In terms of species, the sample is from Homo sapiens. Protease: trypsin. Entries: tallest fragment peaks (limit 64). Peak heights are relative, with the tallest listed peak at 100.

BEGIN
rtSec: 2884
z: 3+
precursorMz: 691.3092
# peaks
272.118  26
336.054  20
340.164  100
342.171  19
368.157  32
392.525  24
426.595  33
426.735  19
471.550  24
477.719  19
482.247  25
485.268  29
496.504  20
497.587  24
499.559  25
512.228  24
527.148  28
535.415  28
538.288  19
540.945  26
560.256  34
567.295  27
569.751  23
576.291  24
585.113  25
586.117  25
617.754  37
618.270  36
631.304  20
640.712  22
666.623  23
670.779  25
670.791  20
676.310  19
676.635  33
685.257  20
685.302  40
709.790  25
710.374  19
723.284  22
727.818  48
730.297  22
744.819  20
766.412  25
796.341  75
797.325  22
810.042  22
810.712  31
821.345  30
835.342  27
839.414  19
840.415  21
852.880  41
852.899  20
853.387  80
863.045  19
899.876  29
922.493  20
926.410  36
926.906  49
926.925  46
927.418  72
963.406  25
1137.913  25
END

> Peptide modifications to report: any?
Yes. Present: carbamidomethylation on the N-terminus.

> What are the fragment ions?
567.295,y4
727.818,y12 2+
796.341,y13 2+
852.880,y14 2+
926.410,y15 2+
368.157,b2
560.256,b8 2+
617.754,b9 2+
963.406,b15 2+
744.819,b12-NH3 2+
340.164,a2
685.302,prec-H2O 3+
853.387,y14 2+ M+1
926.906,y15 2+ M+1

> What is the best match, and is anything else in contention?
[Carbamidomethyl]-YFLHDDRDDGVDYWAK
Posterior probability: 85%
Other candidates: anything else, 15%